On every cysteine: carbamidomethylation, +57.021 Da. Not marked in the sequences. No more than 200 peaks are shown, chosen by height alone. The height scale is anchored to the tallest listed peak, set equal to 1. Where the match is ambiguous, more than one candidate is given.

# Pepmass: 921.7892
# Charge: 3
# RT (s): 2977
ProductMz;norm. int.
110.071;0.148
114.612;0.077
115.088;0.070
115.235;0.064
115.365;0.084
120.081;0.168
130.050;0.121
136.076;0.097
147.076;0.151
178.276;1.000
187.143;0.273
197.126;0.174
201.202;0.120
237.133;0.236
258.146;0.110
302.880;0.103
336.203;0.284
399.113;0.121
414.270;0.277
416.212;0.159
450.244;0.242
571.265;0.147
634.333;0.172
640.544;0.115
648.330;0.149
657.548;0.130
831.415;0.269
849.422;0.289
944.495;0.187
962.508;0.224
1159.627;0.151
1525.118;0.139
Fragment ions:
H immonium	110.07
F immonium	120.08
y1-NH3	130.05
y1	147.08
b2	237.13
b3	336.20
b8-H2O 2+	416.21
b4	450.24
b6	634.33
b8-H2O	831.42
b8	849.42
b9-H2O	944.50
b9	962.51
b11-NH3	1159.63
Possible peptides:
1) VHVNPSQSLLTLEGDDVETFNHALQ: fairly high, 90%
Formula: C120H187N33O42 | Monoisotopic mass: 2762.3511 Da | Intensity explained: 46% | Measured neutral mass: 2762.346 Da | Peptide ends: one end was not made by the enzyme

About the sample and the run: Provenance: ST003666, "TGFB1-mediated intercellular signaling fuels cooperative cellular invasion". Derived from Homo sapiens. The sample: material: conditioned medium; strain: leader subpopulation. The proteins were cleaved with trypsin. Instrument used: Thermo Orbitrap Fusion Lumos Tribrid. Fragmentation used: HCD.